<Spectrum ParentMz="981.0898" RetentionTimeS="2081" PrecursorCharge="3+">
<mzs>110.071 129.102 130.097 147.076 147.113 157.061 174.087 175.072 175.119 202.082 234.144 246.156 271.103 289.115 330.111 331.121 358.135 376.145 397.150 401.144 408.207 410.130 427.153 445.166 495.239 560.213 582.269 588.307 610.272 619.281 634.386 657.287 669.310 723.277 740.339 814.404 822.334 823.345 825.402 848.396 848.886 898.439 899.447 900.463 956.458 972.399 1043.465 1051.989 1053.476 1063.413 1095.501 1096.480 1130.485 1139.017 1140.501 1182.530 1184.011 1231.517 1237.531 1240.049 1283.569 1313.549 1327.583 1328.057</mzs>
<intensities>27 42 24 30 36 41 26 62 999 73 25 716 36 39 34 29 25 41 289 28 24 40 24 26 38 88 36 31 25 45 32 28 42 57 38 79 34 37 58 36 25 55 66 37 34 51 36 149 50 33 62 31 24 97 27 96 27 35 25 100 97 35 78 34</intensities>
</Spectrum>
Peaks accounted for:
147.113  y1
234.144  y2
408.207  y4
495.239  y5
582.269  y6
669.310  y7
740.339  y8
657.287  y14++
848.396  y17++
1051.989  y20++
1095.501  y21++
1139.017  y22++
1182.530  y23++
1240.049  y24++
1283.569  y25++
175.072  b2
289.115  b3
376.145  b4
129.102  y1-H2O
1043.465  y20-NH3++
1130.485  y22-NH3++
1231.517  y24-NH3++
157.061  b2-H2O
271.103  b3-H2O
358.135  b4-H2O
445.166  b5-H2O
147.076  a2
Likeliest peptide: SSNSSN[Deamidated]SSSPFYRPEPSSSTNASSSSSSK, probability 0.40

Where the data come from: Species sampled: Drosophila melanogaster. Digested with trypsin. The peptide ions were fragmented by HCD; the mass spectrometer was Q Exactive.